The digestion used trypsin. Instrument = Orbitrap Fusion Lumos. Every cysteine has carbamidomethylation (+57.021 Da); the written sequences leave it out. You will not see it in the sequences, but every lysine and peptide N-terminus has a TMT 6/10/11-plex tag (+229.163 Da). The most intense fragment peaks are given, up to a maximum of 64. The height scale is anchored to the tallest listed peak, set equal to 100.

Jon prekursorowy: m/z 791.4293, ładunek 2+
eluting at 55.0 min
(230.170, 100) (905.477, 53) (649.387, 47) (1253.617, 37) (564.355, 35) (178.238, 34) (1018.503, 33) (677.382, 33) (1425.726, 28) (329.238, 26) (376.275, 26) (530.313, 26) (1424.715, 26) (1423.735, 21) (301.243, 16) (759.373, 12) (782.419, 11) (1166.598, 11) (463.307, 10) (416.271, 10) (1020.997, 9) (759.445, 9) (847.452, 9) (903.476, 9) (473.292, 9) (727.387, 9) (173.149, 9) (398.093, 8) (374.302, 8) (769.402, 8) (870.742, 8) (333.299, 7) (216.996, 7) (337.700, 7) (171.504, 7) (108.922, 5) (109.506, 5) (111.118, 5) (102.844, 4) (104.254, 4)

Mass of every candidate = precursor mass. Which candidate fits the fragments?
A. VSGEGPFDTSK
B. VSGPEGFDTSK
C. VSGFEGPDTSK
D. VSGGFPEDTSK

D, that is, VSGGFPEDTSK.

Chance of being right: 99%
Fragment annotation: 376.28 (y1) | 463.31 (y2) | 564.36 (y3) | 905.48 (y6) | 1166.60 (y9) | 1253.62 (y10) | 329.24 (b1) | 416.27 (b2) | 473.29 (b3) | 530.31 (b4) | 677.38 (b5) | 903.48 (b7) | 1018.50 (b8) | 301.24 (a1) | 649.39 (a5) | 782.42 (parent-H2O²⁺) | 230.17 (cleaved tag)